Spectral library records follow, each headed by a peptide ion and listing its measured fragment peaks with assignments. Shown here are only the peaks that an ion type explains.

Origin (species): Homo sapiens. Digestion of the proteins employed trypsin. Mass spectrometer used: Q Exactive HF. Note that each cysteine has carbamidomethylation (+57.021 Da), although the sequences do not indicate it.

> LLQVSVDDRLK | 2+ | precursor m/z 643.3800
101.07 <64> "Imm-Q"
129.10 <84> "y1-H2O"
199.18 <90> "a2"
227.18 <24> "b2"
355.23 <23> "b3"
416.30 <18> "y3"
521.28 <24> "y9-H2O 2+"
521.78 <68> "y9-NH3 2+"
531.32 <30> "y4"
646.34 <20> "y5"
832.45 <100> "y7"
931.51 <82> "y8"
1042.56 <21> "y9-NH3"
1059.57 <20> "y9"
Estimated probability: 99%

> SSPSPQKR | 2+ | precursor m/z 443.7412
147.08 <60> "a2"
157.10 <18> "int(SP-CO)"
175.07 <31> "b2"
175.12 <22> "y1"
185.09 <21> "int(SP)"
264.66 <23> "y4 2+"
356.71 <89> "y6 2+"
528.33 <100> "y4"
615.36 <25> "y5"
712.41 <81> "y6"
Estimated probability: 99%

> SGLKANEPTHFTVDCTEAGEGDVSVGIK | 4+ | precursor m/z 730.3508
102.06 <75> "Imm-E"
110.07 <15> "Imm-H"
129.10 <55> "y1-H2O"
147.11 <16> "y1"
187.07 <39> "int(GE)"
213.09 <10> "int(TE-H2O)"
231.10 <9> "int(TE)"
244.09 <10> "int(NE)"
258.11 <9> "int(EAG)"
317.22 <42> "y3"
341.15 <9> "int(NEP)"
416.29 <27> "y4"
457.28 <8> "b5"
503.32 <34> "y5"
602.39 <36> "y6"
633.31 <30> "b12-H2O 2+"
642.33 <35> "b12 2+"
682.84 <10> "b13-H2O 2+"
683.35 <16> "b7-NH3"
691.85 <27> "b13 2+"
700.36 <15> "b7"
717.42 <13> "y7"
749.37 <92> "b14 2+"
774.44 <100> "y8"
829.39 <17> "b15 2+"
870.91 <16> "b16-H2O 2+"
871.41 <39> "b16-NH3 2+"
903.47 <27> "y9"
944.43 <13> "b17 2+"
960.50 <86> "y10"
1031.54 <50> "y11"
Estimated probability: 99%

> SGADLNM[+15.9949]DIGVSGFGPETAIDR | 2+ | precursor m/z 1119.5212
175.12 <46> "y1"
290.15 <29> "y2"
331.13 <15> "b4"
399.19 <8> "int(PETA)"
416.21 <9> "a5"
444.21 <15> "b5"
474.26 <10> "y4"
541.23 <11> "b6-NH3"
575.31 <18> "y5"
801.42 <7> "y7"
820.33 <9> "b8"
858.43 <39> "y8"
1062.51 <47> "y10"
1149.56 <94> "y11"
1248.63 <8> "y12"
1305.64 <100> "y13"
1418.71 <30> "y14"
1533.74 <14> "y15"
Estimated probability: 99%